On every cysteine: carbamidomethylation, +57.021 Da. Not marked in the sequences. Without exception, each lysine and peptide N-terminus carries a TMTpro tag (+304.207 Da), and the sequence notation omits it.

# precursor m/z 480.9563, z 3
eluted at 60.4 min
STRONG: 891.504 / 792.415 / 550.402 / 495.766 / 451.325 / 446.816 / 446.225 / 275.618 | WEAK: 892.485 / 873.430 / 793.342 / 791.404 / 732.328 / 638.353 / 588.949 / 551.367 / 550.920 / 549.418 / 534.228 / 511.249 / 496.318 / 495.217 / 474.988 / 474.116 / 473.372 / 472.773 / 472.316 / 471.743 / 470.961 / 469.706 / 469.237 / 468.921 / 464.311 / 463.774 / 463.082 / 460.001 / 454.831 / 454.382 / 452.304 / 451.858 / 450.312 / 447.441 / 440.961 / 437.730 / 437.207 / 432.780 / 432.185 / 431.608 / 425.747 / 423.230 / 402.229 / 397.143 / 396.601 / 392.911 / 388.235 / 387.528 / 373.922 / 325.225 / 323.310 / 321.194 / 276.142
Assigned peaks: 325.225 [y3++]; 451.325 [y1+]; 550.402 [y2+]; 792.415 [b5+]; 873.430 [b6-H2O+]; 891.504 [b6+]
Call: SLDGDVVK
How sure: 90%
Elemental formula: C51[13C]14H111N11[15N]4O20
Calculated monoisotopic mass: 1439.8481 Da
Precursor error: -0.7 ppm
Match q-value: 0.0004
Precursor neutral mass: 1439.847 Da
Order taken from the database: S1-D5

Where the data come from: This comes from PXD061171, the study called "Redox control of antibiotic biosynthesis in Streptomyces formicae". Taxonomy: Streptomyces formicae. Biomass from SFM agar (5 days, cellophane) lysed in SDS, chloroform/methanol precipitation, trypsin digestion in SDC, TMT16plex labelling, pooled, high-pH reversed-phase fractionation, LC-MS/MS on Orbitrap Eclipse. Sample conditions: material: whole-cell biomass; medium: SFM agar; time: 5 days growth. Peptides were generated by digestion with trypsin. Fragmentation by CID; spectra measured on Orbitrap Eclipse.